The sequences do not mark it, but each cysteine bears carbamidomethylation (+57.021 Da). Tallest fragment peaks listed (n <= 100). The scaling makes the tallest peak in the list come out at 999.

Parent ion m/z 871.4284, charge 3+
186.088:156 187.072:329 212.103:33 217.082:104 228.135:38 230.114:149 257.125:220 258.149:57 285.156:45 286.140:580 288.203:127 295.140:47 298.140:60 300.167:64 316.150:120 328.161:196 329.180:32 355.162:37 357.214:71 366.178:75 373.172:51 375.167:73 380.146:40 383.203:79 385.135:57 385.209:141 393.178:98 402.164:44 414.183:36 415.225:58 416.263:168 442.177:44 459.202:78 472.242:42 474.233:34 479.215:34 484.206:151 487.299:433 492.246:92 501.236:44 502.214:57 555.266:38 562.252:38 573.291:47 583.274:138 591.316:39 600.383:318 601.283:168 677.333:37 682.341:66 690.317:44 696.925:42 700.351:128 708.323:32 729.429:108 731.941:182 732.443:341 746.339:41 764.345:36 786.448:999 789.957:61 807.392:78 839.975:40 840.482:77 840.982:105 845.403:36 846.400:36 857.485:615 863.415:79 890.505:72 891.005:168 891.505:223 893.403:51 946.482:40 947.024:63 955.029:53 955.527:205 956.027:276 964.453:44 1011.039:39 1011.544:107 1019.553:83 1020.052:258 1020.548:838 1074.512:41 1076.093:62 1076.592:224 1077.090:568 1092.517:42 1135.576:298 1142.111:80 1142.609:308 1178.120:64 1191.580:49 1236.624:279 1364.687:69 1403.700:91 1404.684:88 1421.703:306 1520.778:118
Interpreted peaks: 288.20 -> y2, 416.26 -> y3, 487.30 -> y4, 600.38 -> y5, 729.43 -> y6, 786.45 -> y7, 857.49 -> y8, 1020.55 -> y9, 1135.58 -> y10, 1236.62 -> y11, 1364.69 -> y12, 1421.70 -> y13, 1520.78 -> y14, 187.07 -> b2, 286.14 -> b3, 385.21 -> b4, 472.24 -> b5, 601.28 -> b6, 700.35 -> b7, 863.42 -> b8, 1092.52 -> b10, 1191.58 -> b11, 1403.70 -> y13-H2O, 1404.68 -> y13-NH3, 583.27 -> b6-H2O, 682.34 -> b7-H2O, 845.40 -> b8-H2O, 1074.51 -> b10-H2O, 357.21 -> a4, 573.29 -> a6, 186.09 -> internal GQ, 212.10 -> internal TQ-H2O, 217.08 -> internal SE, 228.14 -> internal QV, 230.11 -> internal TQ, 285.16 -> internal QVG, 298.14 -> internal VSE-H2O, 316.15 -> internal VSE, 329.18 -> internal TQV, 375.17 -> internal YTQ-H2O, 380.15 -> internal TDY, 393.18 -> internal YTQ, 402.16 -> internal GQTD, 479.22 -> internal SEVY, 492.25 -> internal VYTQ, 846.40 -> b8-H2O 13C
Ranking:
1. GEVVSEVYTQVGQTDYAGEIAQIR, probability 90%
Mods: none
Chemical formula: C113H178N30O41
Monoisotopic mass: 2611.2766 Da
Intensity explained: 59%
Protein match: Amino acid/amide ABC transporter substrate-binding protein, HAAT family (Pden_5095, A1BCB1)
Residues: 183-206
Residues the ladder does not order: G1-E2, T9-Q10, I23-R24

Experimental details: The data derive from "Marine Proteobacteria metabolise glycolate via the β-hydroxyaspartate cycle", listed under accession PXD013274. Sampled organism(s): Paracoccus denitrificans PD1222. Mid-exponential cells in minimal medium with succinate or glycolate; SDS lysis with heat and sonication, TCEP reduction, iodoacetamide alkylation, SP3 cleanup, trypsin digestion, C18 desalting; LC-MS/MS on Q Exactive. Experimental condition: strain: PD1222; material: cells; time: mid-exponential phase; extract: SDS lysate, tryptic peptides (SP3). Proteolysis: trypsin. Instrument for these spectra: Q Exactive.